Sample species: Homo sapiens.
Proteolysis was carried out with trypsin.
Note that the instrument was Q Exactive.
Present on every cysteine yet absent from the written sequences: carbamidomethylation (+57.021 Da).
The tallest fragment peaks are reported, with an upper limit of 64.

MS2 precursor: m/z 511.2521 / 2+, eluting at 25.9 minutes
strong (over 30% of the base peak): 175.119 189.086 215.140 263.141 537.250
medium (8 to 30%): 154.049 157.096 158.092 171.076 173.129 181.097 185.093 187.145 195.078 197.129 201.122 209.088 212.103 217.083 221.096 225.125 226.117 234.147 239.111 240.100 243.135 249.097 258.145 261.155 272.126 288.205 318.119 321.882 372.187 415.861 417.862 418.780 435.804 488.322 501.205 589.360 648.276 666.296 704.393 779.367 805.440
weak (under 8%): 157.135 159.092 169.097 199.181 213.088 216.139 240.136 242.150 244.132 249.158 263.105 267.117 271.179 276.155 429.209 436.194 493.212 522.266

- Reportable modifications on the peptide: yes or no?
  Modifications to report: none.

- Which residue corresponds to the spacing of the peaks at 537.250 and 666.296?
  The residue matching the gap of 129.046 is glutamate (E), residue mass 129.043.

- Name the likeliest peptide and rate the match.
  ELLETTCR
Probability correct: 99%
Close rivals: none

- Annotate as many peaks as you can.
  158.092: y1-NH3+, 175.119: y1+, 215.140: a2+, 225.125: b2-H2O+, 243.135: b2+, 318.119: y2-NH3+, 436.194: y3+, 537.250: y4+, 648.276: y5-H2O+, 666.296: y5+, 779.367: y6+

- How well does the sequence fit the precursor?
  The theoretical value, m/z 511.2528, yields a relative error of -1.3 ppm.

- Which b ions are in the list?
  b2.

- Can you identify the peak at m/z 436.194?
  m/z 436.194 represents y3+, namely the last 3 residues (TCR), charge 1+.